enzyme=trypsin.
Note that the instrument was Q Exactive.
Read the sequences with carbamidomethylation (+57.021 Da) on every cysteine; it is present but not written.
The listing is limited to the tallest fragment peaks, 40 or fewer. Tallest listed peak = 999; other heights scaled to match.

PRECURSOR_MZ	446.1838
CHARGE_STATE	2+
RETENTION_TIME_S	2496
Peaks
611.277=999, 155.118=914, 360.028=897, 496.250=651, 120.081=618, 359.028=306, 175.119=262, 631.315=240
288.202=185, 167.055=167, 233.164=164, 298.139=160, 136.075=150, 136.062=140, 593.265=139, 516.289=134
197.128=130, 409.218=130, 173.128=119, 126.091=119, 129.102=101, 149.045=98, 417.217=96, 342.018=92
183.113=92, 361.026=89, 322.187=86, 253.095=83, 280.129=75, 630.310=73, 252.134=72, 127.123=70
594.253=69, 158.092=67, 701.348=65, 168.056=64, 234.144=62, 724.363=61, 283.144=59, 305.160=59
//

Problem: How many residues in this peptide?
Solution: The peptide has 7 residues.

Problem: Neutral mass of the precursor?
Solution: 890.353 Da, i.e. (m/z − 1.00728) × 2.

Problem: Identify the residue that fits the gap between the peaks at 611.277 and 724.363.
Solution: The gap is 113.086, which matches leucine or isoleucine (L/I), residue mass 113.084.

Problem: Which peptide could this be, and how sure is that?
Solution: S[Phospho]IDSSFR (almost certain, 99%)

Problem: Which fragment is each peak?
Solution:
m/z 120.081: F immonium
m/z 158.092: y1-NH3
m/z 175.119: y1
m/z 183.113: b2-H3PO4
m/z 253.095: a2
m/z 298.139: b3-H3PO4
m/z 305.160: y2-NH3
m/z 322.187: y2
m/z 409.218: y3
m/z 496.250: y4
m/z 593.265: y5-H2O
m/z 594.253: y5-NH3
m/z 611.277: y5
m/z 724.363: y6

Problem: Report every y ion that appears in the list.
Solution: y1, y2, y3, y4, y5 and y6.

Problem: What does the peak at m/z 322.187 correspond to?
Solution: At m/z 322.187: y2, corresponding to the last 2 residues (FR), charge 1+.